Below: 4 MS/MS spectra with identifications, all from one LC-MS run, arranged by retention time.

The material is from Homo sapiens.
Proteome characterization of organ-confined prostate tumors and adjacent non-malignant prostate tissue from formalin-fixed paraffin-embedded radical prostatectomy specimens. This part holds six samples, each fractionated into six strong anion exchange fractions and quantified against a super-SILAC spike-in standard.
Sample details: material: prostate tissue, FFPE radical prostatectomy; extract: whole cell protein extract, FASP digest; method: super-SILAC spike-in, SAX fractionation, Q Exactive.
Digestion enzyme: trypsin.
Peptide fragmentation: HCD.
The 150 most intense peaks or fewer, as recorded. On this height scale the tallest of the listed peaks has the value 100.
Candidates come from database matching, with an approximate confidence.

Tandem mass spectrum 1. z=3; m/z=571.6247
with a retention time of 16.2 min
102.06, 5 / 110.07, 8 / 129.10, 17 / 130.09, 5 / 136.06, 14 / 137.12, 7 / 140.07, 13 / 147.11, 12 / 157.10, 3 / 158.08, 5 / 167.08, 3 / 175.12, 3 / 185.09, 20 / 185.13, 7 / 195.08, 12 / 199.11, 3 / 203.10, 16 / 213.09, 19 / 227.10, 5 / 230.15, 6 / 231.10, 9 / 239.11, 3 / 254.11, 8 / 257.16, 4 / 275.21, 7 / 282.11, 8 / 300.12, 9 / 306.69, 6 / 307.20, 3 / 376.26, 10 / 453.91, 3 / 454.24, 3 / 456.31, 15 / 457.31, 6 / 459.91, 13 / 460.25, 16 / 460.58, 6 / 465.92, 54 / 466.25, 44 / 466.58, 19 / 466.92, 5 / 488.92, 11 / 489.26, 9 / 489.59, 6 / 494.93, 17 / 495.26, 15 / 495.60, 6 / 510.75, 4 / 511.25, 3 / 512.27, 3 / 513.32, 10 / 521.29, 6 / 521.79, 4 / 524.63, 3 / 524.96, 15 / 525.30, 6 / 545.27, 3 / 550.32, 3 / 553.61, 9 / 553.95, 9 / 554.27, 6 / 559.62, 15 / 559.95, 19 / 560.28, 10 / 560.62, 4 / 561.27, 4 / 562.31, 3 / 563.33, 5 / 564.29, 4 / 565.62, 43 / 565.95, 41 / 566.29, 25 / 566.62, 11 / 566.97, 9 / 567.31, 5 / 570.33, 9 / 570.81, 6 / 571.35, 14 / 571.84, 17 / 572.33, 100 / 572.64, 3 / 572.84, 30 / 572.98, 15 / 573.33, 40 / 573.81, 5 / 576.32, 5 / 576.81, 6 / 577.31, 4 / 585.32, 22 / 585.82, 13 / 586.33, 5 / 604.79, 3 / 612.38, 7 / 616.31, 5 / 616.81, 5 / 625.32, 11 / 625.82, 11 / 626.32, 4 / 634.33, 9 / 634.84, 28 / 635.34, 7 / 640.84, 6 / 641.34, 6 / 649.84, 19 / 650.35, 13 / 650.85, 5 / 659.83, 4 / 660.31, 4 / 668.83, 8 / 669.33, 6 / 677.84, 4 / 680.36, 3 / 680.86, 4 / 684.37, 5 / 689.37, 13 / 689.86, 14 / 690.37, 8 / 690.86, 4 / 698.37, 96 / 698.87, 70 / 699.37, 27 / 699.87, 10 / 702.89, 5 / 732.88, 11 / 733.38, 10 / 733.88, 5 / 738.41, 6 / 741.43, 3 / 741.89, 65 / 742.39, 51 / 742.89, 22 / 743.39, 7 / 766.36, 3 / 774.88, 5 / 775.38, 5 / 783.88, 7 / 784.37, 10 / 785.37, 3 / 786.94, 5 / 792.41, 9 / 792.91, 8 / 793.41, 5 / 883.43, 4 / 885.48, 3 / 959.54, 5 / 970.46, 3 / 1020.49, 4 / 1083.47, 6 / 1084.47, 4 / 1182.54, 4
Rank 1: ETSPEQRGSEVHTKK - secure
Assignments: y1 = 147.11, y2 = 275.21, y3 = 376.26, y4 = 513.32, y4(2+) = 257.16, y5 = 612.38, y5(2+) = 306.69, y6 = 741.43, y8 = 885.48, y9(2+) = 521.29, y10(2+) = 585.32, y11(2+) = 649.84, y12(2+) = 698.37, y12(3+) = 465.92, y13(2+) = 741.89, y13(3+) = 494.93, y14(2+) = 792.41, b2 = 231.10, b14(2+) = 783.88, y1-H2O = 129.10, y1-NH3 = 130.09, y10-H2O(2+) = 576.32, y10-NH3(2+) = 576.81, y11-H2O(2+) = 640.84, y12-H2O(2+) = 689.37, y12-NH3(2+) = 689.86, y13-H2O(2+) = 732.88, b2-H2O = 213.09, b3-H2O = 300.12, b10-H2O = 1083.47, b11-H2O = 1182.54, b14-H2O(2+) = 774.88, a1 = 102.06, a2 = 203.10, prec-H2O(3+) = 565.62, SP-CO internal = 157.10, SP-H2O internal = 167.08, SP internal = 185.09, PE-CO internal = 199.11, PE internal = 227.10, TK internal = 230.15, HT internal = 239.11, immonium H = 110.07, y5(2+) iso1 = 307.20, y12(3+) iso1 = 466.25, y12(3+) iso2 = 466.58, y12(3+) iso3 = 466.92, y13(3+) iso1 = 495.26, y13(3+) iso2 = 495.60, y9(2+) iso1 = 521.79, prec-H2O(3+) iso1 = 565.95, prec-H2O(3+) iso2 = 566.29, prec-H2O(3+) iso3 = 566.62, y10(2+) iso1 = 585.82, y10(2+) iso2 = 586.33, y11-H2O(2+) iso1 = 641.34, y11(2+) iso1 = 650.35, y11(2+) iso2 = 650.85, y12-NH3(2+) iso1 = 690.37, y12-NH3(2+) iso2 = 690.86, y12(2+) iso1 = 698.87, y12(2+) iso2 = 699.37, y12(2+) iso3 = 699.87, y13-H2O(2+) iso1 = 733.38, y13-H2O(2+) iso2 = 733.88, y13(2+) iso1 = 742.39, y13(2+) iso2 = 742.89, y13(2+) iso3 = 743.39, b14-H2O(2+) iso1 = 775.38, y14(2+) iso1 = 792.91, y14(2+) iso2 = 793.41, b10-H2O iso1 = 1084.47

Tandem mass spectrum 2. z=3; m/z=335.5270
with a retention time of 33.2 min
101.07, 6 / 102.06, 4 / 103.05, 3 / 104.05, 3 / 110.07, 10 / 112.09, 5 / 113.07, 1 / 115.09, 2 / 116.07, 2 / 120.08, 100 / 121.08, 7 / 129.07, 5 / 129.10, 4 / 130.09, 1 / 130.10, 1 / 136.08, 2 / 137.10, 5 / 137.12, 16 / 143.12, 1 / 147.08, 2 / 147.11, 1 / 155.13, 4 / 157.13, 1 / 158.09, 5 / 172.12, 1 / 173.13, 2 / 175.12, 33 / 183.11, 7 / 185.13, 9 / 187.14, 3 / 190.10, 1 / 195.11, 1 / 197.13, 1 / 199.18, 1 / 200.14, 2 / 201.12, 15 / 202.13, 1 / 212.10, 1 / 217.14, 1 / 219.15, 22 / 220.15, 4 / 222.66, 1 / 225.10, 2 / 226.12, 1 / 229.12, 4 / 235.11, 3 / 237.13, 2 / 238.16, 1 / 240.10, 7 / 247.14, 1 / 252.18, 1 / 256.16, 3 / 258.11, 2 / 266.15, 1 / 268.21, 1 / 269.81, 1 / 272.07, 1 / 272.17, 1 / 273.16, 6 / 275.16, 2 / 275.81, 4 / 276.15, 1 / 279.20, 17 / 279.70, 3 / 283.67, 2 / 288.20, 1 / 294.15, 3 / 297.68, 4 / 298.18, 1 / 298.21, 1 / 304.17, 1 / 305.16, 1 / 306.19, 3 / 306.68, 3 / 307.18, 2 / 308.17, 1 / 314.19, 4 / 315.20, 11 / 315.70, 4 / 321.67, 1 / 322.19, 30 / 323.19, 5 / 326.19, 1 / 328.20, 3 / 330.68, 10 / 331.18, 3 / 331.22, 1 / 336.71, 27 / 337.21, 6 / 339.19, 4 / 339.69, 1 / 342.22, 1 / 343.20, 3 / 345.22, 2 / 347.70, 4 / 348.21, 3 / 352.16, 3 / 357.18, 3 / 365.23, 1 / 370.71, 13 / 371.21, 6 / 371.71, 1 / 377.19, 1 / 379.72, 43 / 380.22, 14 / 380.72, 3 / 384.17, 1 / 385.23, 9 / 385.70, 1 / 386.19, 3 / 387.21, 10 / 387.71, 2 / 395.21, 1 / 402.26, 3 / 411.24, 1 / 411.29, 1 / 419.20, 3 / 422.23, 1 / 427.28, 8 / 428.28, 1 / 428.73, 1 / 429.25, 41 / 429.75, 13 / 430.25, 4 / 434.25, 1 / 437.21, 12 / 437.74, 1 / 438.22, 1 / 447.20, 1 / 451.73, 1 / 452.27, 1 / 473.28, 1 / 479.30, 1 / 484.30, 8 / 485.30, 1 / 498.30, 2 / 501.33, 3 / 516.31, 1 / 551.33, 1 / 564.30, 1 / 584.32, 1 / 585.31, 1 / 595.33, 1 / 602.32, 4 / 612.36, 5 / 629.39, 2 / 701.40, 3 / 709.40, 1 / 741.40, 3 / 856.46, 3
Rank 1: FVEQVARR - secure
Assignments: y1 = 175.12, y2 = 331.22, y3 = 402.26, y4 = 501.33, y5 = 629.39, y5(2+) = 315.20, y6(2+) = 379.72, y7(2+) = 429.25, b2 = 247.14, y1-NH3 = 158.09, y2-NH3 = 314.19, y3-NH3 = 385.23, y4-NH3 = 484.30, y5-NH3 = 612.36, y5-NH3(2+) = 306.68, y6-NH3 = 741.40, y6-H2O(2+) = 370.71, a2 = 219.15, VE-CO internal = 201.12, VE internal = 229.12, EQ-H2O internal = 240.10, EQ internal = 258.11, VEQ internal = 357.18, immonium Q = 101.07, immonium E = 102.06, immonium R-NH3 = 112.09, immonium F = 120.08, immonium F iso1 = 121.08, VE-CO internal iso1 = 202.13, a2 iso1 = 220.15, y5-NH3(2+) iso1 = 307.18, y5(2+) iso1 = 315.70, y6-H2O(2+) iso1 = 371.21, y6(2+) iso1 = 380.22, y7(2+) iso1 = 429.75, y7(2+) iso2 = 430.25, y4-NH3 iso1 = 485.30

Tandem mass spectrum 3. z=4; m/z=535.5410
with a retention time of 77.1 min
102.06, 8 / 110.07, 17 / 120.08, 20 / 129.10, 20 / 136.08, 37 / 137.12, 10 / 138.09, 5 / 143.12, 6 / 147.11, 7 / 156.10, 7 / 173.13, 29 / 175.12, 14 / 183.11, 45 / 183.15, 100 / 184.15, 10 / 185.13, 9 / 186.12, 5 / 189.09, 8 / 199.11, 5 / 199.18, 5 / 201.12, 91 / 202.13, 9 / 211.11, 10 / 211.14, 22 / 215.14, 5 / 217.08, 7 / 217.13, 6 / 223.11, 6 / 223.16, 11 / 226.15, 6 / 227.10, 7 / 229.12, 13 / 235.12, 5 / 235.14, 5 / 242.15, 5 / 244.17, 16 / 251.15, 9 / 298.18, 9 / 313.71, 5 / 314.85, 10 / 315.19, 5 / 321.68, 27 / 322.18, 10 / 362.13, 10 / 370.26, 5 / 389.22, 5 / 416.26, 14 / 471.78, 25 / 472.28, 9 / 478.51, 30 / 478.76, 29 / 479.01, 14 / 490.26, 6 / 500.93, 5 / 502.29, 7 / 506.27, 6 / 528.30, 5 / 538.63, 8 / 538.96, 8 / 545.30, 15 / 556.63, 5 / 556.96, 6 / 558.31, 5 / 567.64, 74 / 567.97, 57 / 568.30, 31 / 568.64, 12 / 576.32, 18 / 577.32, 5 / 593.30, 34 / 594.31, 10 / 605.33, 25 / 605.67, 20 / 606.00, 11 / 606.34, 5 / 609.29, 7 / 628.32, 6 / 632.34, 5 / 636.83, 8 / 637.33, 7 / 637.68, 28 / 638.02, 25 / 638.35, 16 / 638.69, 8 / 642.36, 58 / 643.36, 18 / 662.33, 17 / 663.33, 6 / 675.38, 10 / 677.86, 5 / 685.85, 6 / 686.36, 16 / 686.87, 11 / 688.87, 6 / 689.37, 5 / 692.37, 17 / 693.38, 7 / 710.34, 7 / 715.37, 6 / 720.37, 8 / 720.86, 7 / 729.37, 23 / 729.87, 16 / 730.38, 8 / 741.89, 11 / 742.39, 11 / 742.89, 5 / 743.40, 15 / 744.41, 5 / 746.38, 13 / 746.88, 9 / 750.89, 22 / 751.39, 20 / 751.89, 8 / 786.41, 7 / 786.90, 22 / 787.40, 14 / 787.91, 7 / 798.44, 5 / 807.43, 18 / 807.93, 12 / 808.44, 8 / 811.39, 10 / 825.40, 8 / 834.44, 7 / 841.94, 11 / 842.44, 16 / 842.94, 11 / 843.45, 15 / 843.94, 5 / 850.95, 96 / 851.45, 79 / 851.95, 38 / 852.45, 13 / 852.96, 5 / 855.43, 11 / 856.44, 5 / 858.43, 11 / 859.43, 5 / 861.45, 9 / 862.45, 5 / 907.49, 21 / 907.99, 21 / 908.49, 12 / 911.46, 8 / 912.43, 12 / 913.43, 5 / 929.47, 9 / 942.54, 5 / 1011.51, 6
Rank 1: EVPISLEVSQDRRAEVSPK - secure
Assignments: y1 = 147.11, y2 = 244.17, y8 = 942.54, y8(2+) = 471.78, y8(3+) = 314.85, y11(2+) = 636.83, y13(2+) = 750.89, y13(3+) = 500.93, y14(2+) = 807.43, y14(3+) = 538.63, y15(2+) = 850.95, y15(3+) = 567.64, y16(2+) = 907.49, y16(3+) = 605.33, y17(3+) = 637.68, y17(4+) = 478.51, b2 = 229.12, y1-H2O = 129.10, y2-H2O = 226.15, y11-NH3(2+) = 628.32, y12-NH3(2+) = 677.86, y13-H2O(2+) = 741.89, y13-NH3(2+) = 742.39, y15-H2O(2+) = 841.94, y15-NH3(2+) = 842.44, b2-H2O = 211.11, a1 = 102.06, a2 = 201.12, a3 = 298.18, a2 iso1 = 202.13, y8(3+) iso1 = 315.19, y8(2+) iso1 = 472.28, y17(4+) iso1 = 478.76, y17(4+) iso2 = 479.01, y14(3+) iso1 = 538.96, y15(3+) iso1 = 567.97, y15(3+) iso2 = 568.30, y15(3+) iso3 = 568.64, y16(3+) iso1 = 605.67, y16(3+) iso2 = 606.00, y16(3+) iso3 = 606.34, y17(3+) iso1 = 638.02, y17(3+) iso2 = 638.35, y17(3+) iso3 = 638.69, y13-NH3(2+) iso1 = 742.89, y13(2+) iso1 = 751.39, y13(2+) iso2 = 751.89, y14(2+) iso1 = 807.93, y14(2+) iso2 = 808.44, y15-NH3(2+) iso1 = 842.94, y15-NH3(2+) iso2 = 843.45, y15(2+) iso1 = 851.45, y15(2+) iso2 = 851.95, y15(2+) iso3 = 852.45, y16(2+) iso1 = 907.99, y16(2+) iso2 = 908.49

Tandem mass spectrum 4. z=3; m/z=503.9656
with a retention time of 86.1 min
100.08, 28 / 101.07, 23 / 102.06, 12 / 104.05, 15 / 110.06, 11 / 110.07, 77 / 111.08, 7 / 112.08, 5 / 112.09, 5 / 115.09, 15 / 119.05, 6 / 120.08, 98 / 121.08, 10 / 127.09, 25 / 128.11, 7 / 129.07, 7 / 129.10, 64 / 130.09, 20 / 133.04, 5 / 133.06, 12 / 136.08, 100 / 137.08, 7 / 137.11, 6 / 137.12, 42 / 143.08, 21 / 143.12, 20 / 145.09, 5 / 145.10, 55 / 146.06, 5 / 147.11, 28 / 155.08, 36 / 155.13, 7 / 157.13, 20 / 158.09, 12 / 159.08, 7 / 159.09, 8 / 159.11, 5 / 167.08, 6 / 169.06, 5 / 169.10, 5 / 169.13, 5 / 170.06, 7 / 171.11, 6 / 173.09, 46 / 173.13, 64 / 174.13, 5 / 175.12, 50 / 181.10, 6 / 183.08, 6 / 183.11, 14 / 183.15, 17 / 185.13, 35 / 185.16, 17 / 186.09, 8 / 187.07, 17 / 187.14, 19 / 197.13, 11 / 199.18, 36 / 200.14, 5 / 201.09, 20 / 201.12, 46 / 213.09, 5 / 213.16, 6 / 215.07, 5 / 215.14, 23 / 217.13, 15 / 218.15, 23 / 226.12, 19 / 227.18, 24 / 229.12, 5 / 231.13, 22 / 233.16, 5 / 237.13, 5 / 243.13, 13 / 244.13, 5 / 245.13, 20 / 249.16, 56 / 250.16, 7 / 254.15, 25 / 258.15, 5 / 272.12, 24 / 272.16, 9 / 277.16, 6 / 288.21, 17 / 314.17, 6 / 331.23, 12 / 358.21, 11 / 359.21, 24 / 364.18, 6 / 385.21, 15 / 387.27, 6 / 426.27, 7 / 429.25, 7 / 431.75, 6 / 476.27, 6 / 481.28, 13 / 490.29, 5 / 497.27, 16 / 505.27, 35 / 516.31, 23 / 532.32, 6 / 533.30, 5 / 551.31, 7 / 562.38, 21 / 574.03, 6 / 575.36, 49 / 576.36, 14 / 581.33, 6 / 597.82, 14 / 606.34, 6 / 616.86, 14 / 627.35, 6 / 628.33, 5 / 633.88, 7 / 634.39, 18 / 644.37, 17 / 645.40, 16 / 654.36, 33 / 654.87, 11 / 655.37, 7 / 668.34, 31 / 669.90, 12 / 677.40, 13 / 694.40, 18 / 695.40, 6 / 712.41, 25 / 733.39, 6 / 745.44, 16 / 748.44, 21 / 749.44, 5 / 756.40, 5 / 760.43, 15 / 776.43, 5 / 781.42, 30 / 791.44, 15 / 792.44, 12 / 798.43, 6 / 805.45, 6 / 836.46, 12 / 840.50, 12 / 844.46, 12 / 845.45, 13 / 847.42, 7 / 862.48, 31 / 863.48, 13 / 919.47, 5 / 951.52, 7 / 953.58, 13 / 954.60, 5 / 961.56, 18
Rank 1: ATAAELLKHPFLAK - secure
Assignments: y1 = 147.11, y2 = 218.15, y3 = 331.23, y5 = 575.36, y6 = 712.41, y7 = 840.50, y8 = 953.58, y11(2+) = 633.88, b2 = 173.09, b3 = 244.13, y1-H2O = 129.10, y1-NH3 = 130.09, y2-H2O = 200.14, y2-NH3 = 201.12, b2-H2O = 155.08, b3-H2O = 226.12, b11-H2O(2+) = 581.33, a2 = 145.10, AAE internal = 272.12, AEL internal = 314.17, PFL internal = 358.21, AAEL internal = 385.21, PFLA internal = 429.25, immonium E = 102.06, immonium H = 110.07, immonium F = 120.08, immonium H iso1 = 111.08, immonium F iso1 = 121.08, y5 iso1 = 576.36